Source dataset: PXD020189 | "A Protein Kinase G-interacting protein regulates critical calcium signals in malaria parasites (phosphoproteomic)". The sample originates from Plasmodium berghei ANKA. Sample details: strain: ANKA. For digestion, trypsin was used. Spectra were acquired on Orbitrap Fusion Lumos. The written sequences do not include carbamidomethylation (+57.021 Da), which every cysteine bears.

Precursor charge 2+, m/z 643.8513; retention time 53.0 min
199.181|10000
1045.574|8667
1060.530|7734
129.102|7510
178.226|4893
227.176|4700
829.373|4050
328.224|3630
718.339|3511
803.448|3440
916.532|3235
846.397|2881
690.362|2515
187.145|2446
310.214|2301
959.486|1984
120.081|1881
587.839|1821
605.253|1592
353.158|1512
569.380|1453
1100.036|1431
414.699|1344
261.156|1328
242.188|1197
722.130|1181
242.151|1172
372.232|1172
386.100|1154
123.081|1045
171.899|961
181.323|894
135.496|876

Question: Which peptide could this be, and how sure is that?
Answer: IITIQLDNDNK, probability 0.99

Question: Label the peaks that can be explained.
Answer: 261.156: y2+, 605.253: y5+, 718.339: y6+, 846.397: y7+, 959.486: y8+, 1060.530: y9+, 227.176: b2+, 328.224: b3+, 129.102: y1-H2O+, 829.373: y7-NH3+, 414.699: y7-H2O++, 310.214: b3-H2O+, 199.181: a2+, 242.151: int IQ

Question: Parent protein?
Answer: HECT-type E3 ubiquitin transferase (PBANKA_0802300, A0A509AGE6), residues 399 to 409.